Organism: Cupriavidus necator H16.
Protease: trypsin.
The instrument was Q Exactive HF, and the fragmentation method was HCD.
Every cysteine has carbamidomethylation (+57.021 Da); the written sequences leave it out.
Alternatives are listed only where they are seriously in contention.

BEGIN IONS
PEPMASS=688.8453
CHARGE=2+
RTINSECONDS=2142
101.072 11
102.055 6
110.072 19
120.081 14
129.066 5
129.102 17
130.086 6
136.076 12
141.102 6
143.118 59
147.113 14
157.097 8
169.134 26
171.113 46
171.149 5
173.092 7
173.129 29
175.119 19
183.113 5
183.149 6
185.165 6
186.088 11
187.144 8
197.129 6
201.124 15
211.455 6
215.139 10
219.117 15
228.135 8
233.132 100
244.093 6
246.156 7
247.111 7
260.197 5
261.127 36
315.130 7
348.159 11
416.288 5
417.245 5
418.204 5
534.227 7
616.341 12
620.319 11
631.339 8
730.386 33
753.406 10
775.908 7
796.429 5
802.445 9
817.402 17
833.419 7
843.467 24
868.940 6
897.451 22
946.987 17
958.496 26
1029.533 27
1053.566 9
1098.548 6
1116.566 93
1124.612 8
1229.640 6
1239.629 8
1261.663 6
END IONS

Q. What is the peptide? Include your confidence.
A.
- M[Oxidation]ISADLGQQLER (prob. 99%)

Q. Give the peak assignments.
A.
233.132	a2
1116.566	y10
143.118	int LG-CO
171.113	int LG
261.127	b2
730.386	y6
173.129	int IS-CO
1029.533	y9
958.496	y8
843.467	y7
175.119	y1
201.124	int IS
101.072	imm. Q
348.159	b3
186.088	int GQ
534.227	b5
197.129	b2-CH4SO
102.055	imm. E
1229.640	y11
1098.548	y10-H2O
183.113	int IS-H2O
417.245	y3

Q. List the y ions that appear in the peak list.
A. y1, y3, y6, y7, y8, y9, y10 and y11.